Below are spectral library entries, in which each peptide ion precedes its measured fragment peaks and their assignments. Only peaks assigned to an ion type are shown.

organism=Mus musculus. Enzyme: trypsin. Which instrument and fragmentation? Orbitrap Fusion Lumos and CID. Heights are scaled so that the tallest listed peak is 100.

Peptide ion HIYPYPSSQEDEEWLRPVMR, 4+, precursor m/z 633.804
(337.668, 7) [b5 2+]
(386.194, 6) [b6 2+]
(396.202, 5) [b3-H2O]
(414.212, 9) [b3]
(429.710, 9) [b7 2+]
(464.221, 11) [b8-H2O 2+]
(511.265, 26) [b4]
(528.250, 6) [b9-H2O 2+]
(543.796, 5) [y8 2+]
(558.933, 6) [y13 3+]
(601.776, 12) [b10 2+]
(608.320, 6) [y9 2+]
(620.296, 79) [y15 3+]
(650.284, 5) [b11-H2O 2+]
(665.832, 29) [y10 2+]
(674.328, 100) [b5]
(730.352, 40) [y11 2+]
(794.381, 23) [y12 2+]
(837.898, 18) [y13 2+]
(858.412, 5) [b7]
(881.412, 17) [y14 2+]
(920.934, 52) [y15-H2O 2+]
(929.939, 54) [y15 2+]
Probability: 99%

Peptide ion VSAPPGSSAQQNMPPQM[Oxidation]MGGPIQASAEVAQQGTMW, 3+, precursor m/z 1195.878
(622.265, 5) [y5]
(750.323, 7) [y6]
(821.359, 14) [y7]
(882.427, 3) [b10]
(920.423, 6) [y8]
(1010.486, 4) [b11]
(1049.473, 5) [y9]
(1120.515, 4) [y10]
(1124.525, 12) [b12]
(1207.536, 5) [y11]
(1237.562, 11) [b13-H2O]
(1238.554, 12) [b13-NH3]
(1255.571, 100) [b13]
(1278.572, 6) [y12]
(1334.596, 3) [b14-H2O]
(1406.641, 10) [y13]
(1577.729, 3) [b16]
(1616.768, 4) [y15]
(1673.785, 4) [y16]
(1730.812, 6) [y17]
Probability: 85%
Other contenders: VSAPPGSSAQQNMPPQMM[Oxidation]GGPIQASAEVAQQGTMW (15%)